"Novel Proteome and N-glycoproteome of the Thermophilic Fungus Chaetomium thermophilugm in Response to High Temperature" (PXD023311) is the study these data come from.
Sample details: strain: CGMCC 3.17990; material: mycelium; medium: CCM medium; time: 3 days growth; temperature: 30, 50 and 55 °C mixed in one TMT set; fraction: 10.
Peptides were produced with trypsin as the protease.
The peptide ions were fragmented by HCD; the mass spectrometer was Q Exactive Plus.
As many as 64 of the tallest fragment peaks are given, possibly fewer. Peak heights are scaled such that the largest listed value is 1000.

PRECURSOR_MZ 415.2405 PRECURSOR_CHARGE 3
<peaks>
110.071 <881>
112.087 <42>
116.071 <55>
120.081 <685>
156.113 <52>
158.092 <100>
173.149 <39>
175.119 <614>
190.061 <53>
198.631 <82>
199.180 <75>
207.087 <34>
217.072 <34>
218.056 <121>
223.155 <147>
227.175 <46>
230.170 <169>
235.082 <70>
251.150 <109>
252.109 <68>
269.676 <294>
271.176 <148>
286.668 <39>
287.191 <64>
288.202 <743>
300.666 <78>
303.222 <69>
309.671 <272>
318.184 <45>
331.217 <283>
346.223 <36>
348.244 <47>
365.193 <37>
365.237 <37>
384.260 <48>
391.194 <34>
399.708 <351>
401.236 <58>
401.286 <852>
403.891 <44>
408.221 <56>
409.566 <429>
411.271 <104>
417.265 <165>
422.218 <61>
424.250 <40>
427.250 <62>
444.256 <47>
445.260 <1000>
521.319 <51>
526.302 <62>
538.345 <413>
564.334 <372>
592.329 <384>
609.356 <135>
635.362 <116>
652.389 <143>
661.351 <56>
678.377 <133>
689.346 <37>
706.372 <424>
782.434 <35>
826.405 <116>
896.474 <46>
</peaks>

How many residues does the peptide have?
A total of 8 residues.

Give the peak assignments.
{"Imm-H": 110.071, "Imm-R-NH3": 112.087, "Imm-F": 120.081, "y1-NH3": 158.092, "y1": 175.119, "internal-IL-CO": 199.180, "internal-HI-CO": 223.155, "internal-IL": 227.175, "cleaved tag": 230.170, "internal-HI": 251.150, "internal-NH": 252.109, "y4^2+": 269.676, "y2-NH3": 271.176, "y2": 288.202, "a1": 303.222, "y5-NH3^2+": 318.184, "b1": 331.217, "internal-NHI": 365.193, "y3-NH3": 384.260, "y3": 401.286, "p-NH3^3+": 409.566, "a2": 417.265, "b5^2+": 422.218, "b2-H2O": 427.250, "b2": 445.260, "y4-NH3": 521.319, "b7-H2O^2+": 526.302, "y4": 538.345, "a3": 564.334, "b3": 592.329, "y5-NH3": 635.362, "y5": 652.389, "a4": 678.377, "b4-NH3": 689.346, "b4": 706.372, "y6-NH3": 782.434, "b5-NH3": 826.405, "y7-NH3": 896.474}

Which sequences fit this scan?
#1 (tmt)-TNFNHILR, 0.99